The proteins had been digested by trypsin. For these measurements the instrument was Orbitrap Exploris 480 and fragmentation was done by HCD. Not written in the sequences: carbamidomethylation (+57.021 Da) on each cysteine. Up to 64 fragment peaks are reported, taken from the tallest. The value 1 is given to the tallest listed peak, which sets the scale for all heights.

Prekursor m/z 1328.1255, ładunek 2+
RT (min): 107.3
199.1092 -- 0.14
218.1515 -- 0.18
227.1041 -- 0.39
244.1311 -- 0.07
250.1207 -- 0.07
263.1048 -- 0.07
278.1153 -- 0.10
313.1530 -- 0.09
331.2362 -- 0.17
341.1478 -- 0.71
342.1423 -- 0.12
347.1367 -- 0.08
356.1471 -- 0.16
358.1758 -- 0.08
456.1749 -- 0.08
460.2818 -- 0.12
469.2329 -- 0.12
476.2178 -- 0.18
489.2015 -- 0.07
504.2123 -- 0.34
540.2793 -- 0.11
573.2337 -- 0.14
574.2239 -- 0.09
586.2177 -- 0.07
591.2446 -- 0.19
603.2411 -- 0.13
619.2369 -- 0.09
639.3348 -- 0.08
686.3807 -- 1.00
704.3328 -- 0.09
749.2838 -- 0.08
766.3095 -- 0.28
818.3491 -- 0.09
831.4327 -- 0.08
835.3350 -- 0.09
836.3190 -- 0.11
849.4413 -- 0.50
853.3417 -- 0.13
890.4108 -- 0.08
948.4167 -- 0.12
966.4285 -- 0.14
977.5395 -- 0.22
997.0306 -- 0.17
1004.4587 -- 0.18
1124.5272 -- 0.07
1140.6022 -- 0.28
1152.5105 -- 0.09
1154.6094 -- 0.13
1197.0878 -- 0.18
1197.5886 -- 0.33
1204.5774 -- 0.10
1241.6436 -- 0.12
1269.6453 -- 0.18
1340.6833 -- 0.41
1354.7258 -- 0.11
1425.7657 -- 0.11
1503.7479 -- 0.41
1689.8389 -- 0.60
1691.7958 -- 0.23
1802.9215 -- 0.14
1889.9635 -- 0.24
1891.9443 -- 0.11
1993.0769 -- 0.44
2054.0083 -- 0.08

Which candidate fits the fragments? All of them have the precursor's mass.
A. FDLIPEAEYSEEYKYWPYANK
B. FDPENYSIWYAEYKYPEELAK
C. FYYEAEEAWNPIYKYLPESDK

Option: B; peptide: FDPENYSIWYAEYKYPEELAK. b and y ions matched in the spectrum: 2 for A, 20 for B and 1 for C.

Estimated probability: 99%
Assignments:
199.11  int PE-28
218.15  y2
227.10  int PE
250.12  int NY-28
263.10  b2
278.12  int NY
331.24  y3
341.15  int PEN
356.15  int PEE
456.17  int DPEN
460.28  y4
469.23  int PEEL
489.20  b4
504.21  int PENY
586.22  b5-17
591.24  int PENYS
603.24  b5
686.38  y6
704.33  int PENYSI
749.28  b6-17
766.31  b6
831.43  y7-18
835.34  b7-18
836.32  b7-17
849.44  y7
853.34  b7
948.42  b8-18
966.43  b8
977.54  y8
1140.60  y9
1152.51  b9
1197.09  y19(2+)
1197.59  y19(2+) 13C
1269.65  y10
1340.68  y11
1503.75  y12
1689.84  y13
1802.92  y14